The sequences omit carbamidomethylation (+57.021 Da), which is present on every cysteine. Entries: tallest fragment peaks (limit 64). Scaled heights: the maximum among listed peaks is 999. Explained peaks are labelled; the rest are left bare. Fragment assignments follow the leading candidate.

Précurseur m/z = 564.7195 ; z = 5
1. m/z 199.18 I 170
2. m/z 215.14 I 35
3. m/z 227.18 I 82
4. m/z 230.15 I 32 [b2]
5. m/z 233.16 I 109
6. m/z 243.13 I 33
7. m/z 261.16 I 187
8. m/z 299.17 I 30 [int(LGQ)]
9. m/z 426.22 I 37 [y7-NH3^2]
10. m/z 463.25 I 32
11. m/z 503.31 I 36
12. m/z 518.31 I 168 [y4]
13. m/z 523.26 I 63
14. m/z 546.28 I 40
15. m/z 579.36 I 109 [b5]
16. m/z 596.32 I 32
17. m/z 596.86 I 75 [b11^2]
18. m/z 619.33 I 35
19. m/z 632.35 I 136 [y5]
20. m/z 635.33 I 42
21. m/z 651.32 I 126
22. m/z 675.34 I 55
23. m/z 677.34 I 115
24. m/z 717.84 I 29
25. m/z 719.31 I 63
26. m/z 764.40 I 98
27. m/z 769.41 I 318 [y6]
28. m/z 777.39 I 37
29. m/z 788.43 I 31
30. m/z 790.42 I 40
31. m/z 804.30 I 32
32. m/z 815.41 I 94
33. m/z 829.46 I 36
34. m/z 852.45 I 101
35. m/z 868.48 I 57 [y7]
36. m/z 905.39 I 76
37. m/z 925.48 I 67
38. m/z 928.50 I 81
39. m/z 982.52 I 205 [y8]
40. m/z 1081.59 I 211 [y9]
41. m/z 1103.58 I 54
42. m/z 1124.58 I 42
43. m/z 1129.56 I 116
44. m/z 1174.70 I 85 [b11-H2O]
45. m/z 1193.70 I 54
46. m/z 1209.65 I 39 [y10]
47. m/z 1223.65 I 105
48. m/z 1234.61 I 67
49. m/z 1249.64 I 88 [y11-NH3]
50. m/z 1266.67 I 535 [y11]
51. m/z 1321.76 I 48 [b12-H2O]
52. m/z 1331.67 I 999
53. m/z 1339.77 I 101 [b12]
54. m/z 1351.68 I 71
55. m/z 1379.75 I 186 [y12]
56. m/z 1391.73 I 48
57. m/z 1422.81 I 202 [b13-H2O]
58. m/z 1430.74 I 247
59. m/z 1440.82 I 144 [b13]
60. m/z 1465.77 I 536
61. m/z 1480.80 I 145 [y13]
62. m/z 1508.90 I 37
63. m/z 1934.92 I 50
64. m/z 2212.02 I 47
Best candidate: TKLHVKPSISTFTLGQVNVHNPFVR
Probability correct: 0.99
Alternative assignments: none in contention
Formula: C129H207N37O34; Species: Nematostella vectensis; Precursor neutral mass: 2818.561 Da; Order not shown by the fragments: T1-K2, L3-V5, K6-T11, P22-R25

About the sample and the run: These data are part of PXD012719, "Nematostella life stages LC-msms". Derived from Nematostella vectensis. Proteolytic enzyme: trypsin. Instrument of acquisition: Q Exactive. Multiply charged fragments may be listed at their singly charged m/z, since the data were charge-deconvoluted.